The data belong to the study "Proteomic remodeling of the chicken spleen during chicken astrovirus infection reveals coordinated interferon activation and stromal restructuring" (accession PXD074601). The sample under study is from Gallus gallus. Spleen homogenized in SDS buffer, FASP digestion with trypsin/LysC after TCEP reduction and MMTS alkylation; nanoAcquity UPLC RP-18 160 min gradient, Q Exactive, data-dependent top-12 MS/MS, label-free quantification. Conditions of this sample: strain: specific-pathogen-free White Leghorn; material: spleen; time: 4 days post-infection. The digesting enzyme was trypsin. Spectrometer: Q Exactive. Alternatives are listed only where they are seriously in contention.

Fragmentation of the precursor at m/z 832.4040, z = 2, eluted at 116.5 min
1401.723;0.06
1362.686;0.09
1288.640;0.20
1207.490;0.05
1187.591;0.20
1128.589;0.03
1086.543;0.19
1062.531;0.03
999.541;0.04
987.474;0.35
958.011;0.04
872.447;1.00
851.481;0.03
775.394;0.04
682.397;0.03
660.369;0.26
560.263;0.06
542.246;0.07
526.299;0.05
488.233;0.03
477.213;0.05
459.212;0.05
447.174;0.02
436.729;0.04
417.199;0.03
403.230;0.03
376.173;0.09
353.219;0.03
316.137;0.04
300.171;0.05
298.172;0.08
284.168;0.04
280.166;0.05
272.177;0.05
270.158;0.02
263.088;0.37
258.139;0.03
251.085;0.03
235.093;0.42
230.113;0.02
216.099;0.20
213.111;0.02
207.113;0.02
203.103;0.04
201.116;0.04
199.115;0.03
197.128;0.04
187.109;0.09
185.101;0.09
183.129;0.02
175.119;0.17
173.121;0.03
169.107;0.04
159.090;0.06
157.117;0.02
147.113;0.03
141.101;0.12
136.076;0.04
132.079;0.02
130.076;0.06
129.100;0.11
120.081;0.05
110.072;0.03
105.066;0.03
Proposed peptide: C(+45.99)ILTTVDPDTGVLDR [99%]
Chemical formula: C69H118N18O25S2
Theoretical neutral mass: 1662.7957 Da
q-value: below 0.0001
Precursor neutral mass: 1662.793 Da
Identified fragments: y1 (175.119); internal-TT (203.103); a2 (235.093); b2 (263.088); b3 (376.173); y3 (403.230); internal-TTVD (417.199); y8++ (436.729); b4-H2O (459.212); b5-H2O (560.263); y6 (660.369); y7 (775.394); y8 (872.447); y9 (987.474); y10 (1086.543); y11 (1187.591); y12 (1288.640); y13 (1401.723)